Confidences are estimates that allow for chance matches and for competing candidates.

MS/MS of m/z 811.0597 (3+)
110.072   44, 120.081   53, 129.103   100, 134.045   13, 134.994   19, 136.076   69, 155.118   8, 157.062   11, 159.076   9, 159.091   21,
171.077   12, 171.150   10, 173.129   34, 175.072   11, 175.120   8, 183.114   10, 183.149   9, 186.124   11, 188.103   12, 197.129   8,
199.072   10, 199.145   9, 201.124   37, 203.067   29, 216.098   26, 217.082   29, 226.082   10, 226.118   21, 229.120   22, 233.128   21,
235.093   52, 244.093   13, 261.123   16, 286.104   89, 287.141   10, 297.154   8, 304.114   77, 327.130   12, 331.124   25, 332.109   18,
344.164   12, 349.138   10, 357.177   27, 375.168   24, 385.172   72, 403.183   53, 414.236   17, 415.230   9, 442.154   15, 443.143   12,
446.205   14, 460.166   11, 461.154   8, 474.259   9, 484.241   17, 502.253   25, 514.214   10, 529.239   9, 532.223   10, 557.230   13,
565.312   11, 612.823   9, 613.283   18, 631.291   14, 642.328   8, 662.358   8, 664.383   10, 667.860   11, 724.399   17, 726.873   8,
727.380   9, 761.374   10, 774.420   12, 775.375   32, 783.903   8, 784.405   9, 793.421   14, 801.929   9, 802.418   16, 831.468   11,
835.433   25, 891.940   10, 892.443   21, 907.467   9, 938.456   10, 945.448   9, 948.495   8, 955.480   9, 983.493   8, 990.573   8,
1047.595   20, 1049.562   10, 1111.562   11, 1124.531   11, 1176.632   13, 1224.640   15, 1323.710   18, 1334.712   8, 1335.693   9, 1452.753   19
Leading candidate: SDTVVEPYNATLSVHQLVENTD
How sure: good
Chemical formula: C104H163N27O40 | Mass error: +0.9 ppm | Explained intensity: 41% | Precursor neutral mass: 2430.157 Da | Residues the ladder does not order: S1-D2, P7-E19
Peaks accounted for: 110.07 is imm H; 134.05 is y1; 136.08 is imm Y; 175.07 is a2; 203.07 is b2; 217.08 is y2-H2O; 235.09 is y2; 286.10 is b3-H2O; 304.11 is b3; 331.12 is y3-H2O; 332.11 is y3-NH3; 349.14 is y3; 375.17 is int. PYN; 385.17 is b4-H2O; 403.18 is b4; 446.21 is int. PYNA; 460.17 is y4-H2O; 461.15 is y4-NH3; 474.26 is a5; 484.24 is b5-H2O; 502.25 is b5; 613.28 is b6-H2O; 631.29 is b6; 891.94 is y16-H2O²⁺; 892.44 is y16-H2O²⁺ M+1; 1124.53 is y10-NH3

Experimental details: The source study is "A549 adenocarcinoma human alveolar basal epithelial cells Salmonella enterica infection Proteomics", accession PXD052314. The study's record names Escherichia coli and Homo sapiens. Recorded for this sample: strain: A549; material: cells. Prep note: protease digestion skipped. Instrument: Orbitrap Exploris 480; fragmentation: HCD.